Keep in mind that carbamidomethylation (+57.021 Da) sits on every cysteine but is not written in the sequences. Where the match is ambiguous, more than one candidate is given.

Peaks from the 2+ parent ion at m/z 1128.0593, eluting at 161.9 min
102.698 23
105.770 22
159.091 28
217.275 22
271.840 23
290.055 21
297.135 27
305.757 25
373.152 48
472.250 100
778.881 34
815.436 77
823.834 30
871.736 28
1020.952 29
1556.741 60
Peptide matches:
* WADIVNPGCVNVDPVFPNNK (60%)
Precursor neutral mass: 2254.104 Da
Fragment matches: 472.250 -> y4, 815.436 -> y7, 1556.741 -> y14, 778.881 -> y14++, 373.152 -> b3, 159.091 -> immonium W

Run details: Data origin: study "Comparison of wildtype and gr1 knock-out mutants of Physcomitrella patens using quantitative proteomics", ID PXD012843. The sample was taken from Physcomitrium patens. Sample conditions: material: protonema; treatment: high light; time: 1 h; mixed genotypes: wild type background (plastid roGFP2 sensor line) and gr1 knockout. The proteins underwent trypsin digestion. Precursors were fragmented using HCD; instrument: Q Exactive.